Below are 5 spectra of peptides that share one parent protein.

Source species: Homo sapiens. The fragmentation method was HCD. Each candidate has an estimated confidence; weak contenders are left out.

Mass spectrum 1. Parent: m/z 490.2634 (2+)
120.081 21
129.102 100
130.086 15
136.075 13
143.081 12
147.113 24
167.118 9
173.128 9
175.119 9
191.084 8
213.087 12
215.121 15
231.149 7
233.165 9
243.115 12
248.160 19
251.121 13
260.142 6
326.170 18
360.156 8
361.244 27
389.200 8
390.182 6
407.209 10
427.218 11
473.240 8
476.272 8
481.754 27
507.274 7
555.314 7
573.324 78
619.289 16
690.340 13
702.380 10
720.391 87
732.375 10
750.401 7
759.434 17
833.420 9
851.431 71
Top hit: KMFPDLTK (prob. 0.90)
Matched peaks:
120.081 imm. F
129.102 y1-H2O
130.086 y1-NH3
147.113 y1
213.087 int PD
243.115 b2-NH3
248.160 y2
260.142 b2
326.170 int PDL
360.156 int FPD
361.244 y3
389.200 b3-H2O
390.182 b3-NH3
407.209 b3
427.218 int PDLT
473.240 int FPDL
476.272 y4
481.754 prec-NH3^2+
555.314 y5-H2O
573.324 y5
619.289 b5
702.380 y6-H2O
720.391 y6
732.375 b6
833.420 b7
851.431 y7

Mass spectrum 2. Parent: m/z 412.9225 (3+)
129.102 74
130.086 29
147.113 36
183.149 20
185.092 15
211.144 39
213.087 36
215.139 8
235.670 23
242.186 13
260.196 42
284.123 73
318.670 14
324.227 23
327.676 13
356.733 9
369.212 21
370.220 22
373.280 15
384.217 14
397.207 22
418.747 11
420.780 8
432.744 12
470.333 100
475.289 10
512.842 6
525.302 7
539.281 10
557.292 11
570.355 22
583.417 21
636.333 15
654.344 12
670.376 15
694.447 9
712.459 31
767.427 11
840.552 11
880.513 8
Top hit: PDALKELPLLK (prob. 0.99)
Matched peaks:
129.102 y1-H2O
130.086 y1-NH3
147.113 y1
183.149 int LP-CO
185.092 a2
211.144 int LP
213.087 b2
235.670 y4^2+
242.186 y2-H2O
260.196 y2
284.123 b3
318.670 b6-H2O^2+
324.227 int LPL
327.676 b6^2+
356.733 y6^2+
369.212 a4
373.280 y3
384.217 b7^2+
397.207 b4
420.780 y7^2+
432.744 b8^2+
470.333 y4
512.842 y9^2+
525.302 b5
570.355 y10^2+
583.417 y5
636.333 b6-H2O
654.344 b6
694.447 y6-H2O
712.459 y6
767.427 b7
840.552 y7

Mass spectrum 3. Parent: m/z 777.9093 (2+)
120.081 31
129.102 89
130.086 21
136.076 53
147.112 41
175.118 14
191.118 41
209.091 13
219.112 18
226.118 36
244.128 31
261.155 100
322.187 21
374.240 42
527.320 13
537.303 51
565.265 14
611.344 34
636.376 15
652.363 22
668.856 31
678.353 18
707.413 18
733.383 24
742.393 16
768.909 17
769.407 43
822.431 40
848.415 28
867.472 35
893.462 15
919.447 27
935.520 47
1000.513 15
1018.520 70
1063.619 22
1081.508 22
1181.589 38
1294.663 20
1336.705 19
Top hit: AFN(+0.98)GTKLDAVYLNK (prob. 0.99)
Matched peaks:
120.081 imm. F
129.102 y1-H2O
130.086 y1-NH3
136.076 imm. Y
147.112 y1
191.118 a2
219.112 b2
244.128 y2-NH3
261.155 y2
374.240 y3
537.303 y4
611.344 y11^2+
636.376 y5
668.856 y12^2+
707.413 y6
733.383 b7
742.393 y13^2+
768.909 prec-H2O^2+
769.407 prec-NH3^2+
822.431 y7
848.415 b8
919.447 b9
935.520 y8
1000.513 b10-H2O
1018.520 b10
1063.619 y9
1181.589 b11
1294.663 b12
1336.705 y12

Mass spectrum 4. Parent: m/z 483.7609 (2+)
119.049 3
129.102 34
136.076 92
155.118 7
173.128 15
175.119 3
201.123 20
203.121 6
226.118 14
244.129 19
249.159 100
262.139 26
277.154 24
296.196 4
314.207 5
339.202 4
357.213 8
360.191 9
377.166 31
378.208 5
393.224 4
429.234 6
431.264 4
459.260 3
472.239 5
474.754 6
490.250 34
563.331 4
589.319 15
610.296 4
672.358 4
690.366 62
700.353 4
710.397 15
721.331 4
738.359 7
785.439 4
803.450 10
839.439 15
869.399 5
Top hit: YLTVIDKD (prob. 0.99)
Matched peaks:
136.076 imm. Y
173.128 int TV-CO
201.123 int TV
244.129 y2-H2O
249.159 a2
262.139 y2
277.154 b2
296.196 int LTV-H2O
314.207 int LTV
357.213 int IDK
360.191 b3-H2O
377.166 y3
393.224 y7-H2O^2+
429.234 int TVID
459.260 b4-H2O
472.239 y4-H2O
474.754 prec-H2O^2+
490.250 y4
589.319 y5
672.358 y6-H2O
690.366 y6
785.439 y7-H2O
803.450 y7

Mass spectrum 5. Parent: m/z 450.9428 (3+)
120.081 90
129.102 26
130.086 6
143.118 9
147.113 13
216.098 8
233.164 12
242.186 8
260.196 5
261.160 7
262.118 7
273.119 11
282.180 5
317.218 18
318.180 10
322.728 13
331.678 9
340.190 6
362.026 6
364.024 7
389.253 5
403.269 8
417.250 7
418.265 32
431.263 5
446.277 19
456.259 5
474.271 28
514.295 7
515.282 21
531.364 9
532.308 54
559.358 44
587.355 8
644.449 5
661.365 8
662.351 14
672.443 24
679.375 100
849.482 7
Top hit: LKFLGIFNTGLK (prob. 0.99)
Matched peaks:
120.081 imm. F
129.102 y1-H2O
130.086 y1-NH3
147.113 y1
216.098 int NT
233.164 int FL-CO
242.186 b2
260.196 y2
261.160 int FL
262.118 int FN
273.119 int NTG
317.218 y3
318.180 int FLG
331.678 y6-NH3^2+
340.190 y6^2+
389.253 b3
418.265 y4
431.263 int FLGI
446.277 int KFLG
514.295 y5-H2O
515.282 y5-NH3
531.364 a5
532.308 y5
559.358 b5
644.449 a6
661.365 y6-H2O
662.351 y6-NH3
672.443 b6
679.375 y6
849.482 y8

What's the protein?
Thyrotropin receptor (TSHR, P16473).

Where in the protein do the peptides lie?
PDALKELPLLK (119-129), LKFLGIFNTGLK (128-139), KMFPDLTK (139-146), AFNGTKLDAVYLNK (196-209), YLTVIDKD (212-219).

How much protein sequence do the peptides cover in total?
Residue count: 50 covered of 764 total (7%).